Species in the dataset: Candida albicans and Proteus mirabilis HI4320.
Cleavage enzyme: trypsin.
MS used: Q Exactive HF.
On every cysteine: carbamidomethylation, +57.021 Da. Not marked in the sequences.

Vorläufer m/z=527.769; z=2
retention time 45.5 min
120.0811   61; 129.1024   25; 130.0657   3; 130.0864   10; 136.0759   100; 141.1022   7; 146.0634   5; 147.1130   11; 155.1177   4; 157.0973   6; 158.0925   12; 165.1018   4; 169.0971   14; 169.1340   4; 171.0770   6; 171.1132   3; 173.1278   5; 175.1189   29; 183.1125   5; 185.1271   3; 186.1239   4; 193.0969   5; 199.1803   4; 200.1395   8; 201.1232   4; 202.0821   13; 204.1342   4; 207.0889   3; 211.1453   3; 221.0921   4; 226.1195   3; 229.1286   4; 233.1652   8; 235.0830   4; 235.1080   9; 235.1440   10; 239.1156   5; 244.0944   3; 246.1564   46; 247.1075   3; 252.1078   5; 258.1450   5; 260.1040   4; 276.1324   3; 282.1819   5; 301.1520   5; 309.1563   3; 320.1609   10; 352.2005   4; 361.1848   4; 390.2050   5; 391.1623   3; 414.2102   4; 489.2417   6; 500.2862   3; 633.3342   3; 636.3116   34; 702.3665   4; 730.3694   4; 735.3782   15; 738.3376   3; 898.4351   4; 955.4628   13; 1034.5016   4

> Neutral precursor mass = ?
Using (m/z − 1.00728) × 2, the mass is 1053.523 Da.

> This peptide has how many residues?
9 residues.

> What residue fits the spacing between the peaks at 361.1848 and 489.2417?
Gap of 128.0569 observed, consistent with residue mass 128.0586 for glutamine (Q).

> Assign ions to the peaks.
* 120.0811 = F immonium
* 129.1024 = a(2)
* 136.0759 = Y immonium
* 157.0973 = b(2)
* 158.0925 = y(1)-NH3
* 175.1189 = y(1)
* 193.0969 = int. GY-CO
* 221.0921 = int. GY
* 229.1286 = y(2)-NH3
* 244.0944 = int. QD
* 246.1564 = y(2)
* 276.1324 = int. FQ
* 320.1609 = b(3)
* 361.1848 = y(3)
* 391.1623 = int. FQD
* 489.2417 = y(4)
* 636.3116 = y(5)
* 735.3782 = y(6)
* 898.4351 = y(7)
* 955.4628 = y(8)

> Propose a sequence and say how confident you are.
VGYVFQDAR
ID confidence: 99%
Not ruled out: none

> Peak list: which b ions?
b2 and b3.

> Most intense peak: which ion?
Ion: Y immonium. m/z: 136.0759. Corresponds to the immonium ion of tyrosine.

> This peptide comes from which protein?
Molybdenum ABC transporter, ATP-binding protein (modC, B4EST9, Proteus mirabilis), residues 78 to 86.

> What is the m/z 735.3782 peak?
m/z 735.3782 is assigned as y(6), that is, the last 6 residues (VFQDAR), charge 1+.